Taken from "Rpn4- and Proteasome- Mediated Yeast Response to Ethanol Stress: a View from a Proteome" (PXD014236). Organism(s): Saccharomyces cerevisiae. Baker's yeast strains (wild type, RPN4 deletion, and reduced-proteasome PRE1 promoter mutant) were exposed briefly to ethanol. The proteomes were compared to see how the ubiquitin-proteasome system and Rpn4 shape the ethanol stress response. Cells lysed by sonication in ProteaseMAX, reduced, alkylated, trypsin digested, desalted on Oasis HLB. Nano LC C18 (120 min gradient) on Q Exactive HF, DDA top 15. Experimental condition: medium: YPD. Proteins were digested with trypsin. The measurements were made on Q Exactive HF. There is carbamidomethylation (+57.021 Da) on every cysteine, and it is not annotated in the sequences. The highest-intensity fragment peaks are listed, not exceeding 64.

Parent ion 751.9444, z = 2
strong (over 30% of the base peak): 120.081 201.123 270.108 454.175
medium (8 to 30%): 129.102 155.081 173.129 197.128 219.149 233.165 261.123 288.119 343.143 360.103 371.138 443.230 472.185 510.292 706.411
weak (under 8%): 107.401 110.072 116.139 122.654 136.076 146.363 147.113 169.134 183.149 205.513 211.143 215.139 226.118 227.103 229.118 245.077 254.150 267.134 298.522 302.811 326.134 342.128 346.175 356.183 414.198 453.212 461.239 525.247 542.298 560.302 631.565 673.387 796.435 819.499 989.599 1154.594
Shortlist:
1) ATDILGLIPVYTVK (confidence 90%)
Molecular formula: C71H119N15O20
Calculated monoisotopic mass: 1501.8756 Da
Precursor mass error: -0.9 ppm
Backbone bonds with an ion: 6 of 13
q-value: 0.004
Protein match: Uncharacterized GTP-binding protein YGR210C (YGR210C, P42942)
Protein positions: 324-337
Precursor neutral mass: 1501.874 Da
Peptide ends: one end was not made by the enzyme
Residues the ladder does not order: A1-D3, G6-L7, P9-V10, Y11-V13
Peak labels: {"147.11": "y1", "510.29": "y4", "706.41": "y6", "819.50": "y7", "989.60": "y9", "288.12": "b3", "129.10": "y1-H2O", "155.08": "b2-H2O", "270.11": "b3-H2O", "461.24": "internal-PVYT", "136.08": "imm Y"}